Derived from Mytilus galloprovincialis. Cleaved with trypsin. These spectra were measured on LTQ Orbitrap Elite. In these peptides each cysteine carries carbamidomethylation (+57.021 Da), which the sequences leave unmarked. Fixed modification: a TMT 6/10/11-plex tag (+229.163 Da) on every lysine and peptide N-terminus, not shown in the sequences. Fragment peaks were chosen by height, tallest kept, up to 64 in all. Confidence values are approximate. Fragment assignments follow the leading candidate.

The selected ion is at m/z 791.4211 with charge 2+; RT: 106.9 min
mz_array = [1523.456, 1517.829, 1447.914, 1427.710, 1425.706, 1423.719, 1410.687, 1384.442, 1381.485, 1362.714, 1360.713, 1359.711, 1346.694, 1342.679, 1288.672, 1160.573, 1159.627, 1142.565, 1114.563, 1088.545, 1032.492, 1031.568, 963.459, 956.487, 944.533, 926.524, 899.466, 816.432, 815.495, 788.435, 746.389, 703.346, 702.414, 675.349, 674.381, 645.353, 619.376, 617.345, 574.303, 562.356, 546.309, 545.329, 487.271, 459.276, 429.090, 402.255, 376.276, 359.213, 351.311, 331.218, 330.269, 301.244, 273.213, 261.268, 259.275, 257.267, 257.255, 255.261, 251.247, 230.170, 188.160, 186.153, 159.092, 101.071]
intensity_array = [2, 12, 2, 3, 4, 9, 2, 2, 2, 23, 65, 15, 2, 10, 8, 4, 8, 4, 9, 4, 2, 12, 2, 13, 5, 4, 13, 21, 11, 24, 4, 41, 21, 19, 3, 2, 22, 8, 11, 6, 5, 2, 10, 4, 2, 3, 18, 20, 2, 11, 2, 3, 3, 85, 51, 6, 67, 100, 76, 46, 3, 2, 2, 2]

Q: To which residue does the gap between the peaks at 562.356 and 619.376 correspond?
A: Here the gap is 57.020, a match for glycine (G) with its residue mass of 57.021.

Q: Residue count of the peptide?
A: 9 amino acid residues.

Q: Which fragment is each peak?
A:
376.276,y1
562.356,y2
619.376,y3
359.213,b1
487.271,b2
574.303,b3
703.346,b4
816.432,b5
963.459,b6
545.329,y2-17
702.414,y4-64
815.495,y5-64
1031.568,y7-64
1159.627,y8-64
899.466,b6-64
956.487,b7-64
1142.565,b8-64
331.218,a1
459.276,a2
546.309,a3
675.349,a4
788.435,a5
101.071,imm Q
159.092,imm W
230.170,whole tag

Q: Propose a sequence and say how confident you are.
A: EQSELM(ox)GWK, probability 99%

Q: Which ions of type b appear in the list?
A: b1, b2, b3, b4, b5 and b6.